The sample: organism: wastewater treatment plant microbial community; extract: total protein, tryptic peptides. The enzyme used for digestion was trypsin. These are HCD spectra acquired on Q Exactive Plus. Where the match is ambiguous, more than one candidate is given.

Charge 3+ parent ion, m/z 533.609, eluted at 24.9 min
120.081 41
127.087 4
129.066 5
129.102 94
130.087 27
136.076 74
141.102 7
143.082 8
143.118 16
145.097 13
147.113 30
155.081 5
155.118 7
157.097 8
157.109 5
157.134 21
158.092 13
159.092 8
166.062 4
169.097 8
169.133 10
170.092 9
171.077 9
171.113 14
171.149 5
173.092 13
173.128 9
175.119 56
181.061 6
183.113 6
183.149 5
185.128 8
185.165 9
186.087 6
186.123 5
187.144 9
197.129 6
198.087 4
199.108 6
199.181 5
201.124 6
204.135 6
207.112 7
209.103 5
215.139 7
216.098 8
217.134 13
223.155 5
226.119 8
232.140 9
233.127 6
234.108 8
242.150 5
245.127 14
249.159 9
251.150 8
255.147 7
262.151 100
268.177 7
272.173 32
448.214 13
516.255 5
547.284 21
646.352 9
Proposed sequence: KRPFYNM[Oxidation]VVADSR, very likely
Monoisotopic mass: 1597.8035 Da | Protein match: Small ribosomal subunit protein bS16 (rpsP, A0A080LT65) | Protein positions: 13-25 | Neutral mass: 1597.805 Da | Stretches of unproven order: K1-M7, A10-D11
Interpreted peaks: 262.151 y2, 136.076 imm. Y, 175.119 y1, 120.081 imm. F, 547.284 y5, 245.127 y2-NH3, 158.092 y1-NH3, 448.214 y4, 646.352 y6, 216.098 y4-NH3++, 268.177 b2-NH3, 157.109 y1-H2O